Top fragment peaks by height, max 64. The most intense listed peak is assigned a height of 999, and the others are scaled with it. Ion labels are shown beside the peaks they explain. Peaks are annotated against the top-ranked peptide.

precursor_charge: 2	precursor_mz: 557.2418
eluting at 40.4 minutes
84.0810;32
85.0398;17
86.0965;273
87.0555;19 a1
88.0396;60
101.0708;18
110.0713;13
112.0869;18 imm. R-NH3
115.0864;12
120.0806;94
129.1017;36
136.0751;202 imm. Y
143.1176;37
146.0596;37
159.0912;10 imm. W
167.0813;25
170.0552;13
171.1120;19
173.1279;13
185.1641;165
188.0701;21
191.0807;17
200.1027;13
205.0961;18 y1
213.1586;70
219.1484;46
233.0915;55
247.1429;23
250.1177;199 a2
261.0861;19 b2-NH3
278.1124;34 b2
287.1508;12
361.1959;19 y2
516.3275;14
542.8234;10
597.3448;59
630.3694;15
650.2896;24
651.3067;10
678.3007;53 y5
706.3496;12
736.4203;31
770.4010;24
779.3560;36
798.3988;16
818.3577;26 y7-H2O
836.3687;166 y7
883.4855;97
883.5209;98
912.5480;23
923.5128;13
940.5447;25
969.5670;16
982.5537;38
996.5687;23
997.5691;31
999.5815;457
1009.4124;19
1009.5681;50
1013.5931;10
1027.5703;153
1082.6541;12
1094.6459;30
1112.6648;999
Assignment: NYGTGMERW
Confidence in the match: high
Elemental formula: C48H68N14O15S
Theoretical neutral mass: 1112.4709 Da
Precursor error: -1.7 ppm
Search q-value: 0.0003
Protein's organism: Homo sapiens
Precursor neutral mass: 1112.469 Da
Residues the ladder does not order: N1-Y2, G3-T4, G5-E7

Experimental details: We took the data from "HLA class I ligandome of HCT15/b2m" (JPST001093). Material from Homo sapiens was analysed. No protease was used to prepare these peptides. Source instrument: Q Exactive.